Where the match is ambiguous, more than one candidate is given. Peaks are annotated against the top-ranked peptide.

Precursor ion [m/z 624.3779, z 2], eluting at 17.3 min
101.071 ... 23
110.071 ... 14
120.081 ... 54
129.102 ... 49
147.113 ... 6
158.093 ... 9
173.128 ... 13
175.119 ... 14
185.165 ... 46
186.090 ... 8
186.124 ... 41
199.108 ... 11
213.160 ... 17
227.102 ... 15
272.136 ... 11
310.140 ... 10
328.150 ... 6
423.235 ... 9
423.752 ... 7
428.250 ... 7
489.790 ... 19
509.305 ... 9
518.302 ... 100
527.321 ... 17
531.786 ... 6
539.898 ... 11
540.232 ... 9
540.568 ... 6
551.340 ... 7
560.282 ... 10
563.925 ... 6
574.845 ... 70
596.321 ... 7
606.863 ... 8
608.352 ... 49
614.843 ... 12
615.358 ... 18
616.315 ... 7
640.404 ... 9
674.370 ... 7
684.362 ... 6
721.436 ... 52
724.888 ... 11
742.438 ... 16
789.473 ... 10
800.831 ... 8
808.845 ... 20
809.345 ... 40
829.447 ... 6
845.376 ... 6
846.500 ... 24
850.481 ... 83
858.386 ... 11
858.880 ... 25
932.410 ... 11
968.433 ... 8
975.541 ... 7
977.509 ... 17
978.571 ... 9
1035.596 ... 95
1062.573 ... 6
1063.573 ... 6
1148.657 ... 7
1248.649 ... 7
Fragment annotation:
* 175.119 = y1
* 423.235 = y3
* 608.352 = y5
* 721.436 = y6
* 850.481 = y7
* 978.571 = y8
* 489.790 = y8++
* 1035.596 = y9
* 518.302 = y9++
* 574.845 = y10++
* 213.160 = b2
* 527.321 = b5
* 640.404 = b6
* 158.093 = y1-NH3
* 509.305 = b5-H2O
* 185.165 = a2
* 186.124 = GK internal
* 428.250 = LGKE internal
* 120.081 = imm(F)
Likeliest peptide: VLGKELGKFTR
Probability: 0.99
Chemical formula: C57H98N16O15; Theoretical neutral mass: 1246.7398 Da; Precursor error: +1.2 ppm; Bond coverage: 8 of 10; Order not fixed by the main ion series: G7-K8, F9-T10

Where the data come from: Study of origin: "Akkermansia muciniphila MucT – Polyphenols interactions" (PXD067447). The sample originates from Akkermansia muciniphila ATCC BAA-835. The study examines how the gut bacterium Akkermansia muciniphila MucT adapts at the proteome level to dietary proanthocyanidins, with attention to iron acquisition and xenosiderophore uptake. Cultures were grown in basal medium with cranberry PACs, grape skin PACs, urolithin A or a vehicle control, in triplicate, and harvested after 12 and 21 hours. Experimental condition: strain: MucT (ATCC BAA-835); material: cells; medium: basal medium; treatment: vehicle control; time: 12 h. Cleaved with trypsin. Precursors were fragmented using HCD; instrument: Orbitrap Exploris 480.